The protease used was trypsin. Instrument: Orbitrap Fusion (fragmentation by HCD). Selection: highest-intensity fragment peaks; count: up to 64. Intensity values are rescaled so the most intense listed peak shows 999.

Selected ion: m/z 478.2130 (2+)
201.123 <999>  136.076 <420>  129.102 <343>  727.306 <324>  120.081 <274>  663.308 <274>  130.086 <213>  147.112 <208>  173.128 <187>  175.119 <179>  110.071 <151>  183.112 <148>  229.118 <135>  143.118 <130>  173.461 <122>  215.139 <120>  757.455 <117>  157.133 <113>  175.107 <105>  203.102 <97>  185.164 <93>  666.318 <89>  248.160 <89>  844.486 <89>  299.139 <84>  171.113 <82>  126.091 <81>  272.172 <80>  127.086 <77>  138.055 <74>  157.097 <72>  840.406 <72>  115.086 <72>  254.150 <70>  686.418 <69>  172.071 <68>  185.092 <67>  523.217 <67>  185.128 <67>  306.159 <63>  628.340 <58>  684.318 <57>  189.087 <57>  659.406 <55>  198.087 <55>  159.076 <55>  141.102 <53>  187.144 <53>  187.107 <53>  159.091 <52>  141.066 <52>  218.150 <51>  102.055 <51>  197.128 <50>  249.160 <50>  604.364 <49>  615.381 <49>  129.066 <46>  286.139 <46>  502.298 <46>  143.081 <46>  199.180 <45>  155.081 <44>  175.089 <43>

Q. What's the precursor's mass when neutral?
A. Take the m/z, subtract 1.00728, multiply what remains by 2, and you get 954.411 Da.

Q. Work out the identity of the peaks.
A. 147.11 is y1 +K, 523.22 is y4 +NM[Oxidation]D, 727.31 is y6 +GF, 229.12 is b2 +DL, 286.14 is b3 +G, 129.10 is y1-H2O, 130.09 is y1-NH3, 663.31 is y6-CH4SO, 201.12 is a2, 120.08 is Imm-F

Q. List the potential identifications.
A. DLGFNM[Oxidation]DK, probability 0.99

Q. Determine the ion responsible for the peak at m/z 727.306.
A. The signal at m/z 727.306 is annotated y6: the last 6 residues (GFNMDK), charge 1+.

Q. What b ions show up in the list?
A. b2 and b3.

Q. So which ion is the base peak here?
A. Identity of m/z 201.123: a2 - the first 2 residues (DL), charge 1+, minus CO.